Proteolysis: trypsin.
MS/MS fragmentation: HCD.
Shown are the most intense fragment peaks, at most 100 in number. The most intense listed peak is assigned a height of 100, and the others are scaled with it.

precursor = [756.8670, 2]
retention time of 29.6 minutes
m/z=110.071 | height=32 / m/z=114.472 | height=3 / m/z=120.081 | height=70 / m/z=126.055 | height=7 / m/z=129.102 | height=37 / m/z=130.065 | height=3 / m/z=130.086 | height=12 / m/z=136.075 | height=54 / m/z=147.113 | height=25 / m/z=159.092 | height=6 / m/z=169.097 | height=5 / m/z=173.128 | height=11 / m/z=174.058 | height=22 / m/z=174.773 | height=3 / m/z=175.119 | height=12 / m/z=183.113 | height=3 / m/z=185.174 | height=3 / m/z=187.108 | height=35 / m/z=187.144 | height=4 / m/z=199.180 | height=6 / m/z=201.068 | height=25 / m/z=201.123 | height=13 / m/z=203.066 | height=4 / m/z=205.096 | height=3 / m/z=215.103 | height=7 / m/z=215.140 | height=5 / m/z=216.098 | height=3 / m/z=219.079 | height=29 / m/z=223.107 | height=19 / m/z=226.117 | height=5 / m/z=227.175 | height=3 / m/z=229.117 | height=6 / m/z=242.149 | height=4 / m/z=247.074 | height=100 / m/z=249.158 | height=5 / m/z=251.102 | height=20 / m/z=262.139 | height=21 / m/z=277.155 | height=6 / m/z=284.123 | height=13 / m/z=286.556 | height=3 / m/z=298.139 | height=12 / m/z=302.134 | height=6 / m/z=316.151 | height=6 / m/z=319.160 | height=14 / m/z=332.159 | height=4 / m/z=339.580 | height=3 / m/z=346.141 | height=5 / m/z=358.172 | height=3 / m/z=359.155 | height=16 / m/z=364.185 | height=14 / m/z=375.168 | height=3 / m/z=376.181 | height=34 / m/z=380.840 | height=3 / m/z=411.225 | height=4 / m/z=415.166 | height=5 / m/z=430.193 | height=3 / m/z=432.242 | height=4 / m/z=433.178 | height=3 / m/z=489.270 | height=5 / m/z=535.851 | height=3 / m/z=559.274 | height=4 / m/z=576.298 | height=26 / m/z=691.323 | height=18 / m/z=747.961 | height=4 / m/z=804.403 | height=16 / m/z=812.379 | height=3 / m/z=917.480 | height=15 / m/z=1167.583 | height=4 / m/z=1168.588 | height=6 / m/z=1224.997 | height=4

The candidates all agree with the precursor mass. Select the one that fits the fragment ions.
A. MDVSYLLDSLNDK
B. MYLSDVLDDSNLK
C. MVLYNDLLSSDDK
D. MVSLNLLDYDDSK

A: MDVSYLLDSLNDK. Matched fragment ions of the b and y series: 12 for A, 4 for B, 2 for C and 1 for D.

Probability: 99%
Marked peaks: 129.102 -> y_1-H2O; 130.086 -> y_1-NH3; 136.075 -> imm(Y); 147.113 -> y_1; 169.097 -> int(VS-H2O); 173.128 -> int(SL-CO); 183.113 -> int(SL-H2O); 187.108 -> int(VS); 199.180 -> int(LL-CO); 201.123 -> int(SL); 203.066 -> int(DS); 215.103 -> int(DV); 219.079 -> a_2; 223.107 -> int(SY-CO); 227.175 -> int(LL); 229.117 -> int(LD); 247.074 -> b_2; 249.158 -> int(YL-CO); 251.102 -> int(SY); 262.139 -> y_2; 277.155 -> int(YL); 284.123 -> int(DVS-H2O); 298.139 -> int(LDS-H2O); 302.134 -> int(DVS); 316.151 -> int(LDS); 346.141 -> b_3; 358.172 -> y_3-H2O; 359.155 -> y_3-NH3; 364.185 -> int(SYL); 376.181 -> y_3; 415.166 -> b_4-H2O; 430.193 -> int(DSLN); 433.178 -> b_4; 489.270 -> y_4; 559.274 -> y_5-NH3; 576.298 -> y_5; 691.323 -> y_6; 804.403 -> y_7; 917.480 -> y_8; 1167.583 -> y_10; 1168.588 -> y_10 isotope